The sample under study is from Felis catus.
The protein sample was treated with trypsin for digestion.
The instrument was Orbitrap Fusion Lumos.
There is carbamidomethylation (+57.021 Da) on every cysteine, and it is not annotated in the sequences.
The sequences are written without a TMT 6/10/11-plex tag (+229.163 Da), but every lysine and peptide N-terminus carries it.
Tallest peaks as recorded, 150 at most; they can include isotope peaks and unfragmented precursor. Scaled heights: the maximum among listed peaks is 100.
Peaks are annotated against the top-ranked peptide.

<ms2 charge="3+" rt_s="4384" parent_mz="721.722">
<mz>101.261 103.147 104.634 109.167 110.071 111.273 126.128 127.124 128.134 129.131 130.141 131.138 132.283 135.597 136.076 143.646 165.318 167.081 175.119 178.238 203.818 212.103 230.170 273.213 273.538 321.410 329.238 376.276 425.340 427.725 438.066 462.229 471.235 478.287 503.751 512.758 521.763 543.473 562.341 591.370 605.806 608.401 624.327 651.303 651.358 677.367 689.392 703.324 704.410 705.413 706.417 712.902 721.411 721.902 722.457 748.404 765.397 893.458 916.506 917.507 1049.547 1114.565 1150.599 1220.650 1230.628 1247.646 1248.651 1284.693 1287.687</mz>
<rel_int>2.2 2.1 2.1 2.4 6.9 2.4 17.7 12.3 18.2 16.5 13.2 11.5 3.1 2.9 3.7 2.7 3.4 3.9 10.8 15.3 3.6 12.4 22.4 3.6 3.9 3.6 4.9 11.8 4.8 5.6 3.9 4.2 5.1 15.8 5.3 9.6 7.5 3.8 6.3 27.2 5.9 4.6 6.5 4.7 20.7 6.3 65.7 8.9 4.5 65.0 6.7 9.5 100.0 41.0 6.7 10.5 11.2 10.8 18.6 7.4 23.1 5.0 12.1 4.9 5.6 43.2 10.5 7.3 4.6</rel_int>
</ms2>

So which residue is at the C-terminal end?
R (arginine).

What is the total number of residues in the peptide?
17 residues in total.

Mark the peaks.
175.119 -> y1+, 651.358 -> y5+, 765.397 -> y6+, 893.458 -> y7+, 1049.547 -> y9+, 1150.599 -> y10+, 1247.646 -> y11+, 624.327 -> y11++, 478.287 -> b2+, 591.370 -> b3+, 705.413 -> b4+, 916.506 -> b6+, 1230.628 -> y11-NH3+, 212.103 -> internal NP, 110.071 -> imm H, 230.170 -> whole tag, 126.128 -> reporter, 127.124 -> reporter, 128.134 -> reporter, 129.131 -> reporter, 130.141 -> reporter, 131.138 -> reporter, 706.417 -> b4+ 13C, 917.507 -> b6+ 13C, 1248.651 -> y11+ 13C

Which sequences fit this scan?
* FTLNPNPTGVQNPHIER - 99%

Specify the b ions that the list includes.
b2, b3, b4 and b6.

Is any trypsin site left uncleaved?
Count: 0.

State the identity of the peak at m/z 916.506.
The signal at m/z 916.506 corresponds to b6+, namely the first 6 residues (FTLNPN), charge 1+.

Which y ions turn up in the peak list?
y1, y5, y6, y7, y9, y10 and y11.